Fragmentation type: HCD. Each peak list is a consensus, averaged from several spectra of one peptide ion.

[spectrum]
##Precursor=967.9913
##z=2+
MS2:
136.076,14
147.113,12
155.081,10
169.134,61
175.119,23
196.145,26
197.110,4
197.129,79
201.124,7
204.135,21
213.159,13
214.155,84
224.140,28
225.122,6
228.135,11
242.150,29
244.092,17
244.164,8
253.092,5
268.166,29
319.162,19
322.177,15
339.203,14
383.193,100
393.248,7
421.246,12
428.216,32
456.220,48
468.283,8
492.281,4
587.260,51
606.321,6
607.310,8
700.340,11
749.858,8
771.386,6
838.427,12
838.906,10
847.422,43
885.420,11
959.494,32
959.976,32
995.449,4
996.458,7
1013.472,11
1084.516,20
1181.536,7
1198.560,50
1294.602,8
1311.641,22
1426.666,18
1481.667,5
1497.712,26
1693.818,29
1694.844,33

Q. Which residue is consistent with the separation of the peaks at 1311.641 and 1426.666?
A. Taking the difference yields 115.025, in agreement with aspartate (D), residue mass 115.027.

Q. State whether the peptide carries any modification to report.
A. No reportable modification.

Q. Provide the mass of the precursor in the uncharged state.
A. Neutral mass = 2 × (m/z − 1.00728) = 1933.968 Da.

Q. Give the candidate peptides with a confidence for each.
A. QLPVADINAQNAIMHDGK (0.99)

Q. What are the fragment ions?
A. 383.19 is int. PVAD; 214.16 is a2; 197.13 is int. PV; 169.13 is int. PV-CO; 587.26 is y5; 1198.56 is y11; 456.22 is y4; 847.42 is y16^2; 1694.84 is y16 M+1; 959.49 is prec-NH3^2; 242.15 is b2; 1693.82 is y16; 268.17 is int. PVA; 224.14 is b2-H2O; 1497.71 is y14; 1311.64 is y12; 204.14 is y2; 1084.52 is y10; 319.16 is y3; 1426.67 is y13; 322.18 is b3-NH3; 339.20 is b3; 838.43 is y16-H2O^2; 147.11 is y1; 421.25 is b4-NH3; 228.14 is int. IN; 1013.47 is y9; 700.34 is y6; 885.42 is y8; 838.91 is y16-NH3^2; 1294.60 is y12-NH3; 607.31 is b6-NH3; 1181.54 is y11-NH3; 996.46 is y9-NH3; 606.32 is b6-H2O; 771.39 is y7; 225.12 is b2-NH3; 253.09 is int. HD; 492.28 is b5-NH3

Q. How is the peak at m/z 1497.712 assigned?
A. m/z 1497.712 = y14; the last 14 residues (ADINAQNAIMHDGK), charge 1+.